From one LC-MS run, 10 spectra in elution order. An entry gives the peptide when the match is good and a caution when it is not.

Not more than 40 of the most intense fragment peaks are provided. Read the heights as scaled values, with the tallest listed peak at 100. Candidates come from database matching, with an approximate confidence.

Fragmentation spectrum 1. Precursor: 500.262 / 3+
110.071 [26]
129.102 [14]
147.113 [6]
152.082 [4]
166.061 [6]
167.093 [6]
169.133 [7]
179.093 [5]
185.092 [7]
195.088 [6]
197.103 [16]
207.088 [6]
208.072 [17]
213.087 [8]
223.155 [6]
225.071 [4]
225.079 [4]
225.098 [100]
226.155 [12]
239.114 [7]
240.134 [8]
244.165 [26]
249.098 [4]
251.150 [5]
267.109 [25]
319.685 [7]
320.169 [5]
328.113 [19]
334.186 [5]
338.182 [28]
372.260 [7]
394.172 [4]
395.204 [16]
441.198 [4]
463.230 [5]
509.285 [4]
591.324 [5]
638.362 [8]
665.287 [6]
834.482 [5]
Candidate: SHLPDDPVHEKPK
How sure: 99%
Calculated mass: 1497.7576 Da; Cleavages seen: 7 of 12
Peaks accounted for: H immonium 110.071; y1-H2O+ 129.102; y1+ 147.113; internal PD-CO 185.092; a2+ 197.103; b2-H2O+ 207.088; internal PD 213.087; internal HL-CO 223.155; b2+ 225.098; y2-H2O+ 226.155; internal HE-CO 239.114; y2+ 244.165; internal HE-H2O 249.098; internal HL 251.150; internal HE 267.109; y5++ 319.685; b3-H2O+ 320.169; internal PDD 328.113; internal PVH 334.186; b3+ 338.182; y3+ 372.260; internal HEK 395.204; internal LPDD 441.198; internal HLPD 463.230; internal PVHEK 591.324; y5+ 638.362; b6+ 665.287; y7+ 834.482

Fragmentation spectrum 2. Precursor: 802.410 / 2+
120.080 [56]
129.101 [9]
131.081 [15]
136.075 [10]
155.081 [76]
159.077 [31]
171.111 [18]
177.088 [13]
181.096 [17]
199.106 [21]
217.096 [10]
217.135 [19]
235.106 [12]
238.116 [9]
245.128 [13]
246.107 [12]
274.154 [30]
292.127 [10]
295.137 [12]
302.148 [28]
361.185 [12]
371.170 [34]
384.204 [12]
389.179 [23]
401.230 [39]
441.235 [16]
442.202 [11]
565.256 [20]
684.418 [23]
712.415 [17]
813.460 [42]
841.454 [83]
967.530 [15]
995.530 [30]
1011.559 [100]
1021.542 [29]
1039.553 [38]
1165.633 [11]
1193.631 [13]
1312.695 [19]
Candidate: MLRPTIEPTPGFSAS
How sure: 99%
Calculated mass: 1602.8076 Da; Cleavages seen: 7 of 14
Peaks accounted for: F immonium 120.080; y2-H2O+ 159.077; y2+ 177.088; a2+ 217.135; b2+ 245.128; y3-H2O+ 246.107; internal GFS 292.127; internal PGF 302.148; b3-NH3+ 384.204; internal PGFS 389.179; b3+ 401.230; internal PTIE 441.235; y6+ 565.256; a6+ 684.418; b6+ 712.415; a7+ 813.460; b7+ 841.454; a9+ 1011.559; b9-H2O+ 1021.542; b9+ 1039.553; a11+ 1165.633; b11+ 1193.631

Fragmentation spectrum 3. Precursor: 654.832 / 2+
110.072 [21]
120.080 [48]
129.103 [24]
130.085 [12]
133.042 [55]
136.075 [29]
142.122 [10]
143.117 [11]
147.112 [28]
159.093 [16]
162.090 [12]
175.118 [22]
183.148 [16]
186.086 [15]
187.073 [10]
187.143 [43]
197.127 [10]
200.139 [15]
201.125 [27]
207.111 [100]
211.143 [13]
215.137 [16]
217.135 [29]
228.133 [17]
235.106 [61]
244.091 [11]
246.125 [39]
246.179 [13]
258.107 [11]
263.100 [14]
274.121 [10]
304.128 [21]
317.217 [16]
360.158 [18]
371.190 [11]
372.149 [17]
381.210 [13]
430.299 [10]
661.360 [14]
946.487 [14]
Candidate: SFC[Carbamidomethyl]LNAGEIAVK
How sure: 80%
Peaks accounted for: F immonium 120.080; y1-NH3+ 130.085; C(cam) immonium 133.042; y1+ 147.112; a2+ 207.111; b2+ 235.106; y2+ 246.179; internal AGE 258.107; y3+ 317.217; internal AGEI 371.190; internal NAGE 372.149; y4+ 430.299

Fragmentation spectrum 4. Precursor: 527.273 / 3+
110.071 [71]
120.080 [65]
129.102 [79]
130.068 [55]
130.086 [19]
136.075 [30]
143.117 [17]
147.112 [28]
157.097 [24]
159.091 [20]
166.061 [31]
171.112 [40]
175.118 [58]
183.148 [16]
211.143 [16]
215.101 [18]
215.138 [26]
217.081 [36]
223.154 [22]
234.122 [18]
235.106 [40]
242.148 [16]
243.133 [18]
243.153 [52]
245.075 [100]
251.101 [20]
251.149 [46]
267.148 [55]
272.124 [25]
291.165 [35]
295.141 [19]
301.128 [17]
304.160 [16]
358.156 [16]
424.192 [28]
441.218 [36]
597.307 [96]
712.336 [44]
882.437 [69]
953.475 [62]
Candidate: IGVDELAGLDGVHER
How sure: 99%
Calculated mass: 1578.8002 Da; Cleavages seen: 8 of 14
Peaks accounted for: H immonium 110.071; a2+ 143.117; b2+ 171.112; y1+ 175.118; internal LAG 242.148; internal GVD 272.124; y2+ 304.160; internal DEL 358.156; y3-NH3+ 424.192; y3+ 441.218; y5+ 597.307; y6+ 712.336; y8+ 882.437; y9+ 953.475

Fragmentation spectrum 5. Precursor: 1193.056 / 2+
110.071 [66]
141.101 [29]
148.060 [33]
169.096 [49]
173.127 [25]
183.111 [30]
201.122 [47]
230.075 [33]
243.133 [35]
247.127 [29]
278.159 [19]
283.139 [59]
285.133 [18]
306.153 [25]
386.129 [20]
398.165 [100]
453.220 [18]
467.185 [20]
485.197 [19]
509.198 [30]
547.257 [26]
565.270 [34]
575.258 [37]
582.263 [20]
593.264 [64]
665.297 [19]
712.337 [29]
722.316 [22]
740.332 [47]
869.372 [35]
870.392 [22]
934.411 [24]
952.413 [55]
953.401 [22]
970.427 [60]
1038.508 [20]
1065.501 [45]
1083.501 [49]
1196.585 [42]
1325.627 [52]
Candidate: ESAPAHFETIIEPANDSSLEVE
How sure: 90%
Calculated mass: 2384.1020 Da; Cleavages seen: 9 of 21
Peaks accounted for: H immonium 110.071; internal AP-CO 141.101; y1+ 148.060; internal AP 169.096; internal SL-CO 173.127; internal SL-H2O 183.111; internal SL 201.122; internal ND 230.075; internal IE 243.133; y2+ 247.127; internal PAN 283.139; internal HF 285.133; internal PAH 306.153; internal PAND 398.165; internal PAHF 453.220; internal PANDS 485.197; a6+ 565.270; b6-H2O+ 575.258; internal PAHFE 582.263; b6+ 593.264; a7+ 712.337; b7-H2O+ 722.316; b7+ 740.332; b8+ 869.372; b9-H2O+ 952.413; b9+ 970.427; b10-H2O+ 1065.501; b10+ 1083.501; b11+ 1196.585; b12+ 1325.627

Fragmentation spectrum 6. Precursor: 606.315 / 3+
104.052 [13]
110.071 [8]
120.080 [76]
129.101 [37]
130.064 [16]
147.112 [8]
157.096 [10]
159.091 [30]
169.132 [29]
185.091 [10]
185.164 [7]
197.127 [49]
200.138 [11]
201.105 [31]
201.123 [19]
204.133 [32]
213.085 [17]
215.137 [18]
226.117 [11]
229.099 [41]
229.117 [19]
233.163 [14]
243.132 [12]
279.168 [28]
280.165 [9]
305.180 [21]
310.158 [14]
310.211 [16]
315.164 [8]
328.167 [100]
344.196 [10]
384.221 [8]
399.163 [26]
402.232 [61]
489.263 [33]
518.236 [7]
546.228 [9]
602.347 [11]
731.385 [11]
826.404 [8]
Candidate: LDAKPDWFLEISPTGK
How sure: 90%
Calculated mass: 1815.9407 Da; Cleavages seen: 9 of 15
Peaks accounted for: F immonium 120.080; y1-H2O+ 129.101; y1+ 147.112; W immonium 159.091; a2+ 201.123; y2+ 204.133; b2+ 229.117; y3+ 305.180; internal DAK 315.164; y4-H2O+ 384.221; internal PDW 399.163; y4+ 402.232; y5+ 489.263; internal PDWF 546.228; y6+ 602.347; y7+ 731.385; b7+ 826.404

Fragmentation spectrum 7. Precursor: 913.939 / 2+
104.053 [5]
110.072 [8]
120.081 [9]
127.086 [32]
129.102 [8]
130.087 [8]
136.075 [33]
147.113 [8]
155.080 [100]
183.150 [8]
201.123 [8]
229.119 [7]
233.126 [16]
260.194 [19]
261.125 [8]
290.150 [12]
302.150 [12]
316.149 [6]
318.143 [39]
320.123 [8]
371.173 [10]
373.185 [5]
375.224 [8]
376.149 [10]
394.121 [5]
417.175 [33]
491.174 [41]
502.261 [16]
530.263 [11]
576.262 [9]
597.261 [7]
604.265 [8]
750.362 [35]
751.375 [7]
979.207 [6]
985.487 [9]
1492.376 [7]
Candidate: GPYMPGFDLVPYDDLK
How sure: 80%
Peaks accounted for: M immonium 104.053; F immonium 120.081; a2+ 127.086; y1-H2O+ 129.102; y1-NH3+ 130.087; Y immonium 136.075; y1+ 147.113; b2+ 155.080; internal DL-CO 201.123; internal DL 229.119; y2+ 260.194; a3+ 290.150; internal PGF 302.150; b3+ 318.143; internal GFD 320.123; y3+ 375.224; internal PYD 376.149; internal YDD 394.121; internal PGFD 417.175; internal PYDD 491.174; y9-H2O++ 530.263; y6+ 750.362

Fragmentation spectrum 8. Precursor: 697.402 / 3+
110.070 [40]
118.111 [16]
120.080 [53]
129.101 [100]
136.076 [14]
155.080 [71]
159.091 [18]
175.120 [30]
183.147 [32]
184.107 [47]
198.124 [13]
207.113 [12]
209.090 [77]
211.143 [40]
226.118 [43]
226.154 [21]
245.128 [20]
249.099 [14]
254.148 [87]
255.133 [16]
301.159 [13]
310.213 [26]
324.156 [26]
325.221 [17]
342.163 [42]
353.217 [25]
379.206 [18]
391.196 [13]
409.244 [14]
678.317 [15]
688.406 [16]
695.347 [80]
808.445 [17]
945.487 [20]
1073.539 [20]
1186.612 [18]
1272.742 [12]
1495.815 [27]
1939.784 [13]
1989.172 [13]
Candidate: NKPGVVPIVLQHIPFFER
How sure: 90%
Calculated mass: 2089.1837 Da; Cleavages seen: 8 of 17
Peaks accounted for: H immonium 110.070; F immonium 120.080; y1+ 175.120; y3++ 226.118; internal PGV 254.148; internal VPI 310.213; internal PGVV 353.217; b4-H2O+ 379.206; y5-NH3+ 678.317; internal PIVLQH 688.406; y5+ 695.347; y6+ 808.445; y7+ 945.487; y8+ 1073.539; y9+ 1186.612; y12+ 1495.815

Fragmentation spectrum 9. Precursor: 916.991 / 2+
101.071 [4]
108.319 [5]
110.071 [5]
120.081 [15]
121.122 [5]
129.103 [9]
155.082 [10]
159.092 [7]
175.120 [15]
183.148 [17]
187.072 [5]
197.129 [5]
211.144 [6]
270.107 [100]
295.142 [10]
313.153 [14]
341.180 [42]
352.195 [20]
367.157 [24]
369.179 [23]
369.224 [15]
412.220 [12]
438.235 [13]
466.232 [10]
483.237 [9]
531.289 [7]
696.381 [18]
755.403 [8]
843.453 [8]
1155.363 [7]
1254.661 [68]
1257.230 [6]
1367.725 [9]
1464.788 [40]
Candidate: PGDVPIPSQVFPVMPPR
How sure: 99%
Calculated mass: 1831.9655 Da; Cleavages seen: 9 of 16
Peaks accounted for: Q immonium 101.071; F immonium 120.081; b2+ 155.082; y1+ 175.120; internal PI-CO 183.148; internal VP 197.129; internal PI 211.144; b3+ 270.107; a4+ 341.180; y3-NH3+ 352.195; b4+ 369.179; y3+ 369.224; internal PSQV 412.220; a5+ 438.235; b5+ 466.232; y4-NH3+ 483.237; y6+ 696.381; y7+ 843.453; y11+ 1254.661; y12+ 1367.725; y13+ 1464.788

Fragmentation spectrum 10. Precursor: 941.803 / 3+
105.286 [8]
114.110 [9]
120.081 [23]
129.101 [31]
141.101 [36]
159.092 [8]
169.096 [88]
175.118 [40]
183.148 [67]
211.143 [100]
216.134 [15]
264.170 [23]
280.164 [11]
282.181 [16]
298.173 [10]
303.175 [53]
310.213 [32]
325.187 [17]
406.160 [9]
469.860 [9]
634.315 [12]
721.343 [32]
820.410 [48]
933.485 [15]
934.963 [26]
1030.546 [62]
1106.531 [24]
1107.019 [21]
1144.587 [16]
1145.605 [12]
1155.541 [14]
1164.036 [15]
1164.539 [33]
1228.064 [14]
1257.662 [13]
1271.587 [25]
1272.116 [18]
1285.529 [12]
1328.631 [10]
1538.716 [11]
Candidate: APLSKDEVDALFEELNPLVSTTEQR plus a sodium ion in place of a proton (+21.982 Da), site not determined
How sure: 90%
Protein's organism: Clonorchis sinensis
Peaks accounted for: F immonium 120.081; a2+ 141.101; b2+ 169.096; y1+ 175.118; internal PL-CO 183.148; internal PL 211.143; internal SK 216.134; b3-H2O+ 264.170; internal PLS-H2O 280.164; b3+ 282.181; internal PLS 298.173; y2+ 303.175; internal LNP 325.187; y5+ 634.315; y6+ 721.343; y7+ 820.410; y8+ 933.485; y16++ 934.963; y9+ 1030.546; y19++ 1106.531; y10+ 1144.587; y20-NH3++ 1155.541; y20++ 1164.036; y20++ M+1 1164.539; y11+ 1257.662

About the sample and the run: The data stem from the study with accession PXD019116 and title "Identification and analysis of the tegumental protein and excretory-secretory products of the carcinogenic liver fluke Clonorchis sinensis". Species in the dataset: Rattus norvegicus and Clonorchis sinensis. Experimental condition: time: adult stage. Digestion was done with trypsin. The instrument was LTQ Orbitrap Elite.